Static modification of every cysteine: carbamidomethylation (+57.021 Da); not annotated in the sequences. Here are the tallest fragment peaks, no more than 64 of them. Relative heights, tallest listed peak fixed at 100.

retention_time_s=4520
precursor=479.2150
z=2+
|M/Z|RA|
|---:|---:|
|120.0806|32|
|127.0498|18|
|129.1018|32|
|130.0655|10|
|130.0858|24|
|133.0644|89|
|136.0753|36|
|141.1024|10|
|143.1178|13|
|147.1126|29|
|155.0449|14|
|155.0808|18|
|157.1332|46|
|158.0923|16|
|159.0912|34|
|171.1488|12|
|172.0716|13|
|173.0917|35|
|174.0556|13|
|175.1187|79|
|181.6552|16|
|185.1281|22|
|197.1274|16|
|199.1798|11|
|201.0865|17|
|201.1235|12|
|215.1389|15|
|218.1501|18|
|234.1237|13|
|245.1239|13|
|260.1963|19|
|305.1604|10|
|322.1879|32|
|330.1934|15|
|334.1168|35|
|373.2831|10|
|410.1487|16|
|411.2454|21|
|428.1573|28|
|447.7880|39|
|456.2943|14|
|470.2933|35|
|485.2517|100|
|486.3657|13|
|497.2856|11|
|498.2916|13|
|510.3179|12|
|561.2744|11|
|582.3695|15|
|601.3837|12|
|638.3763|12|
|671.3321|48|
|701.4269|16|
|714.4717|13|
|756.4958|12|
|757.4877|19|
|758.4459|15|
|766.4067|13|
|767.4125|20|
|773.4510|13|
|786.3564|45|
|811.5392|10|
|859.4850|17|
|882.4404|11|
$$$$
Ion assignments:
y1 +R: 175.12
y2 +F: 322.19
y3 +Y: 485.25
y4 +W: 671.33
y5 +D: 786.36
b2 +GN: 172.07
y1-NH3: 158.09
y2-NH3: 305.16
b2-NH3: 155.04
immonium F: 120.08
immonium Y: 136.08
immonium W: 159.09
Best match: GNDWYFR (prob. 99%)
Formula: C45H56N12O12
Calculated monoisotopic mass: 956.4141 Da
Precursor mass error: +1.4 ppm
Protein: Phosphoenolpyruvate carboxykinase [GTP] (pckG, P9WIH3)
Position in protein: 371-377
Species: Mycobacterium tuberculosis
Precursor neutral mass: 956.415 Da

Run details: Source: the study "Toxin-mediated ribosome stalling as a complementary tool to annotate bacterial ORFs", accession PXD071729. Source species: Mycobacterium tuberculosis H37Rv. Protein cleavage by trypsin. Tandem mass spectra were obtained on Orbitrap Eclipse.